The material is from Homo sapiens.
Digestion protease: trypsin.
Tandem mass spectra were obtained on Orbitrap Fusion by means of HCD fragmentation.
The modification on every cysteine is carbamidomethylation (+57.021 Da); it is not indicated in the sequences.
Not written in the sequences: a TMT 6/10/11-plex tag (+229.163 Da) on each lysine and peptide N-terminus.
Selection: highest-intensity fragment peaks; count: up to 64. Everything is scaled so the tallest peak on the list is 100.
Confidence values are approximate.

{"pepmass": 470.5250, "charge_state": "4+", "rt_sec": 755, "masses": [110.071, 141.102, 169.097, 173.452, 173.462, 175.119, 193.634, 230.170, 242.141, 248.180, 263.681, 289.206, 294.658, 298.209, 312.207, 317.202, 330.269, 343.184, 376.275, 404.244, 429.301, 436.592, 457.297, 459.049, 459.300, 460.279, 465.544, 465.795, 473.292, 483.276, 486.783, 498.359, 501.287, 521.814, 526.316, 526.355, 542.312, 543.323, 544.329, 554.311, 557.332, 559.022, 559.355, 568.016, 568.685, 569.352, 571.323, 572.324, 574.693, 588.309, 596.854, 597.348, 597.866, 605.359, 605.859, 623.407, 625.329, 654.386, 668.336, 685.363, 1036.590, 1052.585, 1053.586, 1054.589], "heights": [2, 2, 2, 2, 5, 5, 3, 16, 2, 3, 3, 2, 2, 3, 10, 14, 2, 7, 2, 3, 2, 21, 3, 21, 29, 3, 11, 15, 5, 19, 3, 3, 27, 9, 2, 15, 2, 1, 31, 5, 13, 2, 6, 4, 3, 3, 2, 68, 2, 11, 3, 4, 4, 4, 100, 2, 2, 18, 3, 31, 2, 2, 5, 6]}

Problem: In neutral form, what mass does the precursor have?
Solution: 1878.071 Da [(m/z − 1.00728) × 4].

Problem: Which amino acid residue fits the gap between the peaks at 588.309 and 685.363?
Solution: Gap: 97.054 | Match: proline (P) | Residue mass: 97.053

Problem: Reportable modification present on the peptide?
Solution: Modifications to report: none.

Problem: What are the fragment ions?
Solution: 175.12: y1, 588.31: y5, 294.66: y5++, 685.36: y6, 343.18: y6++, 521.81: y7++, 557.33: y8++, 605.86: y9++, 404.24: y9+++, 654.39: y10++, 436.59: y10+++, 317.20: b1, 501.29: b3, 572.32: b4, 597.87: b8++, 668.34: y6-NH3, 596.85: y9-H2O++, 597.35: y9-NH3++, 483.28: b3-H2O, 554.31: b4-H2O, 289.21: a1, 473.29: a3, 544.33: a4, 141.10: int(AP-CO), 169.10: int(AP), 429.30: int(AK), 526.36: int(PAK), 623.41: int(PPAK), 230.17: tag ion

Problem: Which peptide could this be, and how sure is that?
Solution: SPSAPPAKPPSTQR [0.99]

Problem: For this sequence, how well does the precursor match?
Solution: The mass error is -1.1 ppm, as the calculated m/z is 470.5255.

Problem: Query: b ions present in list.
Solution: b1, b3, b4 and b8.

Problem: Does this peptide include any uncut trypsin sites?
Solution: Zero.

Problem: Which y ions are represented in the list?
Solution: y1, y5, y6, y7, y8, y9 and y10.